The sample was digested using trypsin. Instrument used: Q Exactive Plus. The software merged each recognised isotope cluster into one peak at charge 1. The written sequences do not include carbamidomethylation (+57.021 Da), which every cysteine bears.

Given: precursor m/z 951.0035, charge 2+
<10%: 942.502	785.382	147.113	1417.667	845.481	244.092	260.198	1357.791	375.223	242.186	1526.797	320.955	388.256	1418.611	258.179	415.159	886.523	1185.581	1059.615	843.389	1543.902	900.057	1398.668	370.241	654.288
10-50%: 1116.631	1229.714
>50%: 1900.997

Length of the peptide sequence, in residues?
Peptide length = 17 residues.

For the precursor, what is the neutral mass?
1899.992 Da, from (m/z − 1.00728) × 2.

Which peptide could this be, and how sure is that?
- NENGEKIGTIEQSLQIK (almost certain, 99%)

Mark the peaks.
y1 147.113; y2-H2O 242.186; b2 244.092; y2 260.198; y3 388.256; b4 415.159; b6-H2O 654.288; b7 785.382; y7 845.481; precursor-NH3++ 942.502; y9 1059.615; y10 1116.631; b11 1185.581; y11 1229.714; precursor 1900.997

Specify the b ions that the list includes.
b2, b4, b7 and b11.